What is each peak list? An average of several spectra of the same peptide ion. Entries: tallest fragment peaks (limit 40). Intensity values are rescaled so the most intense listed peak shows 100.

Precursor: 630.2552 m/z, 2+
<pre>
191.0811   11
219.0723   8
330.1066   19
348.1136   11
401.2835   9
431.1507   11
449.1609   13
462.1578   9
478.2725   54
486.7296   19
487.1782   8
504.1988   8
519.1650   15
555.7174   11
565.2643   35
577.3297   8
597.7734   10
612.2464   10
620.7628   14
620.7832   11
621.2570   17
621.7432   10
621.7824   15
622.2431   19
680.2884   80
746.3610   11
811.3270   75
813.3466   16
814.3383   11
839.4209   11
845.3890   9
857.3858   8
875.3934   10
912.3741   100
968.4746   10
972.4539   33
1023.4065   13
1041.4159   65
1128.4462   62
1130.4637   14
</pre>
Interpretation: MSETMDNFER (very strong)
Mods: none; Formula: C50H78N14O20S2; Bond coverage: 6 of 9; Residues the ladder does not order: N7-R10
Identified fragments: a2 = 191.0811, b3-H2O = 330.1066, b3 = 348.1136, b4-H2O = 431.1507, b4 = 449.1609, internal TMDN = 462.1578, y9-H2O²⁺ = 555.7174, y4 = 565.2643, y5 = 680.2884, y6 = 811.3270, y7 = 912.3741, y8-H2O = 1023.4065, y8 = 1041.4159, y9 = 1128.4462

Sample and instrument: The sample was sourced from Zea mays. Method used for fragmentation: CID.